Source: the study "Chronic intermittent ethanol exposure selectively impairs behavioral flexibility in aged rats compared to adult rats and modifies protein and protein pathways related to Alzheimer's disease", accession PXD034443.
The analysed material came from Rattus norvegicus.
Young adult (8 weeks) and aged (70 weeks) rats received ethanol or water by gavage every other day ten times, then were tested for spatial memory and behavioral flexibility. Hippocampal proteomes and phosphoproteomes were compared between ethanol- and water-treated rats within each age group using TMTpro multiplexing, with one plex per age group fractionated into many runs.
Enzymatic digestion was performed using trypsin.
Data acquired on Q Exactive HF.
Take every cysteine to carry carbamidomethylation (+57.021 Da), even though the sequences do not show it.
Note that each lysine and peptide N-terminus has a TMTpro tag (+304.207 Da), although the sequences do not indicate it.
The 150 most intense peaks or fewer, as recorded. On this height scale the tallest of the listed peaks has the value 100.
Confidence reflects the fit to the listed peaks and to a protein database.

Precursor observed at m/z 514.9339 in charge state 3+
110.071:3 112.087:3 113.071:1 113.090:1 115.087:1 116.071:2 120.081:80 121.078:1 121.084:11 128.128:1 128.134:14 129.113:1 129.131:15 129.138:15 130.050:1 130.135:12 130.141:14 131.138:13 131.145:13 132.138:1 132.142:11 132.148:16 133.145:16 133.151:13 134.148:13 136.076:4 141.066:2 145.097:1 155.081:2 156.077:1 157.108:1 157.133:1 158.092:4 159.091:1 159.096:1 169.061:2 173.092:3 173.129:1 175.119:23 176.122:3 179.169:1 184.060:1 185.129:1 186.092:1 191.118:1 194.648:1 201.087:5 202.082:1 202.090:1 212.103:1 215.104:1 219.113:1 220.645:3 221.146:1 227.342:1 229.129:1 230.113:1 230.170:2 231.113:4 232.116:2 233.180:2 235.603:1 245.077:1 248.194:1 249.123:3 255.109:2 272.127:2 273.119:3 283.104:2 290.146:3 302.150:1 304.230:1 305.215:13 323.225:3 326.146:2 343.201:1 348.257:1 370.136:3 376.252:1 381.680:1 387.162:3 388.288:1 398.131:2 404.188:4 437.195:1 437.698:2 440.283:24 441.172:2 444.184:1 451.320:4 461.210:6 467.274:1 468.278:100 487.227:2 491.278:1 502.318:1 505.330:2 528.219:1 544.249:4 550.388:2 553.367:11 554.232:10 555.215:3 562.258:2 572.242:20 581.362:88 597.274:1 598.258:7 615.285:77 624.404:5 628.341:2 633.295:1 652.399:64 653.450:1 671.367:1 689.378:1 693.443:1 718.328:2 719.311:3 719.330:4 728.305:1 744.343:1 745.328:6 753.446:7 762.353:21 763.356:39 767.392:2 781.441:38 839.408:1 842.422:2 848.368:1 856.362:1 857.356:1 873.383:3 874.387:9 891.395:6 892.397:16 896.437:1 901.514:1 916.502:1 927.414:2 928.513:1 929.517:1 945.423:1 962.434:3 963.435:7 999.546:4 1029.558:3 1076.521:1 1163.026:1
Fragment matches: 112.087: imm(R-NH3), 113.071: T[Dehydrated]G-CO internal, 113.090: imm(R-NH3) 13C, 120.081: imm(F), 121.084: imm(F) 13C, 128.128: reporter, 128.134: reporter, 129.113: imm(R), 129.131: reporter, 129.138: reporter, 130.135: reporter, 130.141: reporter, 131.138: reporter, 131.145: reporter, 132.138: reporter, 132.142: reporter, 132.148: reporter, 133.145: reporter, 133.151: reporter, 134.148: reporter, 136.076: imm(Y), 141.066: T[Dehydrated]G internal, 155.081: AT[Dehydrated] internal, 157.108: y1-H2O, 157.133: LA-CO internal, 158.092: y1-NH3, 159.096: y1-NH3 13C, 173.092: AE-CO internal, 175.119: y1, 176.122: y1 13C, 185.129: LA internal, 191.118: FA-CO internal, 201.087: AE internal, 202.090: AE internal 13C, 212.103: AT[Dehydrated]G internal, 219.113: FA internal, 255.109: T[Dehydrated]GN internal, 273.119: y2-NH3, 290.146: y2, 302.150: FAT[Dehydrated] internal, 305.215: intact tag, 326.146: AT[Dehydrated]GN internal, 370.136: T[Dehydrated]GND internal, 381.680: y7(2+), 387.162: y3-NH3, 404.188: y3, 437.195: y8-H2O(2+), 440.283: a1, 444.184: y4-NH3, 461.210: y4, 468.278: b1, 544.249: y5, 553.367: a2, 581.362: b2, 597.274: y6-H2O, 598.258: y6-NH3, 615.285: y6, 624.404: a3, 652.399: b3, 744.343: y7-H2O, 745.328: y7-NH3, 753.446: a4, 762.353: y7, 781.441: b4, 873.383: y8-H2O, 891.395: y8, 928.513: b5, 929.517: b5 13C, 962.434: y9, 999.546: b6
Hits:
1. YLAEFAT[Dehydrated]GNDR, probability 0.85
2. anything else, probability 0.15
Calculated mass: 1541.7799 Da
Matched intensity: 80%
Backbone bonds with an ion: 10 of 10
From protein: 14-3-3 protein epsilon (Ywhae, P62260)
Residues: 131-141
Neutral mass: 1541.780 Da